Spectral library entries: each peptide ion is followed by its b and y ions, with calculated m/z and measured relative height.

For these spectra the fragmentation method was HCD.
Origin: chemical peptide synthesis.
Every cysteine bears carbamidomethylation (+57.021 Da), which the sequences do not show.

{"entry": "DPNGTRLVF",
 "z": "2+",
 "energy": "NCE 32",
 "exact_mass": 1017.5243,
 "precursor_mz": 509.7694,
 "peak_list": [[166.086, 79, "y1"], [213.087, 18, "b2"], [265.155, 11, "y2"], [321.154, 20, "b6²⁺"], [327.130, 4, "b3"], [377.696, 11, "b7²⁺"], [384.151, 5, "b4"], [427.230, 4, "b8²⁺"], [452.256, 27, "y8²⁺"], [534.340, 8, "y4"], [635.388, 17, "y5"], [692.409, 84, "y6"], [754.384, 23, "b7"], [806.452, 100, "y7"], [853.453, 13, "b8"], [903.505, 2, "y8"]]}

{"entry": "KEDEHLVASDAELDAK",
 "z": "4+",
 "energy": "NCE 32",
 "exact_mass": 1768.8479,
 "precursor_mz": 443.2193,
 "peak_list": [[147.113, 57, "y1"], [218.150, 100, "y2"], [223.634, 7, "y4²⁺"], [258.145, 6, "b2"], [320.140, 22, "b5²⁺"], [333.177, 59, "y3"], [373.172, 11, "b3"], [376.682, 59, "b6²⁺"], [426.217, 45, "b7²⁺"], [446.261, 76, "y4"], [461.735, 40, "b8²⁺"], [502.214, 3, "b4"], [505.251, 15, "b9²⁺"], [562.765, 62, "b10²⁺"], [575.304, 39, "y5"], [598.283, 10, "b11²⁺"], [639.273, 55, "b5"], [646.341, 8, "y6"], [662.804, 2, "b12²⁺"], [752.357, 36, "b6"], [761.368, 2, "y7"], [851.426, 12, "b7"], [922.463, 4, "b8"], [1009.495, 2, "b9"], [1124.522, 5, "b10"], [1195.559, 2, "b11"]]}

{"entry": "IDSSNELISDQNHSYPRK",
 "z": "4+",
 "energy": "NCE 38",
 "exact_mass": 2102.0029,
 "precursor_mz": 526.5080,
 "peak_list": [[147.113, 27, "y1"], [229.118, 25, "b2"], [303.214, 5, "y2"], [316.150, 9, "b3"], [394.214, 10, "y6²⁺"], [400.267, 35, "y3"], [451.236, 8, "y7²⁺"], [515.265, 16, "y8²⁺"], [517.225, 9, "b5"], [563.330, 30, "y4"], [572.778, 23, "y9²⁺"], [616.294, 100, "y10²⁺"], [646.268, 36, "b6"], [650.362, 58, "y5"], [672.836, 41, "y11²⁺"], [729.378, 7, "y12²⁺"], [759.352, 12, "b7"], [787.421, 36, "y6"], [901.464, 21, "y7"], [1029.522, 10, "y8"], [1144.549, 6, "y9"], [1231.581, 12, "y10"]]}

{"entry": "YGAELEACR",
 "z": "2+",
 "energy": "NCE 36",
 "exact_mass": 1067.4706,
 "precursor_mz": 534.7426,
 "peak_list": [[175.119, 19, "y1"], [221.092, 94, "b2"], [292.129, 26, "b3"], [324.660, 2, "y5²⁺"], [335.150, 10, "y2"], [406.187, 47, "y3"], [421.172, 6, "b4"], [534.256, 15, "b5"], [535.229, 69, "y4"], [648.313, 87, "y5"], [777.356, 52, "y6"], [848.393, 42, "y7"], [905.415, 100, "y8"]]}

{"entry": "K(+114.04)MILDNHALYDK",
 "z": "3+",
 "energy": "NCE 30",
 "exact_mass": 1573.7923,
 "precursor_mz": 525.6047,
 "peak_list": [[147.113, 33, "y1"], [262.140, 20, "y2"], [373.695, 20, "y6²⁺"], [374.186, 20, "b2"], [425.203, 19, "y3"], [430.717, 49, "y7²⁺"], [483.745, 15, "b7²⁺"], [487.270, 24, "b3"], [488.230, 19, "y8²⁺"], [519.263, 20, "b8²⁺"], [538.287, 31, "y4"], [544.772, 62, "y9²⁺"], [575.805, 10, "b9²⁺"], [600.354, 3, "b4"], [601.314, 100, "y10²⁺"], [609.324, 50, "y5"], [657.337, 2, "b10²⁺"], [666.834, 45, "y11²⁺"], [714.851, 9, "b11²⁺"], [715.381, 18, "b5"], [746.383, 8, "y6"], [829.424, 10, "b6"], [860.426, 8, "y7"], [975.453, 25, "y8"], [1088.537, 18, "y9"], [1201.621, 4, "y10"], [1332.662, 2, "y11"]]}

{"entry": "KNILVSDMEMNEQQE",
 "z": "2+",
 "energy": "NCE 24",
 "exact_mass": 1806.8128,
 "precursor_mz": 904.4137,
 "peak_list": [[148.060, 14, "y1"], [276.119, 42, "y2"], [356.229, 23, "b3"], [404.178, 21, "y3"], [469.313, 27, "b4"], [533.220, 10, "y4"], [568.382, 100, "b5"], [647.263, 13, "y5"], [655.414, 10, "b6"], [702.828, 15, "b12²⁺"], [766.858, 16, "b13²⁺"], [770.441, 12, "b7"], [778.304, 10, "y6"], [830.887, 55, "b14²⁺"], [901.481, 18, "b8"], [1030.524, 29, "b9"], [1161.564, 19, "b10"], [1240.446, 13, "y10"], [1275.607, 9, "b11"], [1404.650, 13, "b12"], [1532.708, 10, "b13"]]}

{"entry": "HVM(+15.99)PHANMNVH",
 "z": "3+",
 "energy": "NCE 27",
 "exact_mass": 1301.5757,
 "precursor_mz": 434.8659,
 "peak_list": [[156.077, 100, "y1"], [237.135, 19, "b2"], [309.644, 24, "b5²⁺"], [345.163, 14, "b6²⁺"], [369.188, 7, "y3"], [402.185, 27, "b7²⁺"], [411.687, 9, "y7²⁺"], [460.214, 8, "y8²⁺"], [467.705, 10, "b8²⁺"], [500.229, 7, "y4"], [524.726, 40, "b9²⁺"], [533.732, 8, "y9²⁺"], [574.260, 22, "b10²⁺"], [583.266, 7, "y10²⁺"], [614.271, 16, "y5"], [618.282, 7, "b5"], [685.309, 27, "y6"], [689.319, 6, "b6"], [919.420, 9, "y8"]]}

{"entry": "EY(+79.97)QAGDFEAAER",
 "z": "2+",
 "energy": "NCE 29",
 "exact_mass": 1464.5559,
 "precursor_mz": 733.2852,
 "peak_list": [[175.119, 15, "y1"], [304.162, 9, "y2"], [373.080, 17, "b2"], [375.199, 19, "y3"], [446.236, 31, "y4"], [501.138, 15, "b3"], [547.249, 2, "y10²⁺"], [572.175, 2, "b4"], [575.278, 29, "y5"], [722.347, 37, "y6"], [837.374, 26, "y7"], [894.395, 100, "y8"], [965.432, 78, "y9"], [1093.491, 21, "y10"]]}

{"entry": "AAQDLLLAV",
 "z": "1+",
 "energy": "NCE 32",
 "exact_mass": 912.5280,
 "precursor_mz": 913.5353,
 "peak_list": [[143.081, 8, "b2"], [189.123, 4, "y2"], [271.140, 24, "b3"], [386.167, 85, "b4"], [499.251, 100, "b5"], [612.335, 87, "b6"], [725.419, 26, "b7"], [796.456, 9, "b8"]]}

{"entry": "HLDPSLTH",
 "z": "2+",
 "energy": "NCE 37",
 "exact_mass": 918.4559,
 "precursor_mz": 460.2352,
 "peak_list": [[156.077, 100, "y1"], [251.150, 30, "b2"], [257.124, 25, "y2"], [366.177, 20, "b3"], [370.208, 3, "y3"], [457.241, 3, "y4"], [550.262, 6, "b5"], [554.293, 13, "y5"], [663.346, 2, "b6"], [669.320, 2, "y6"]]}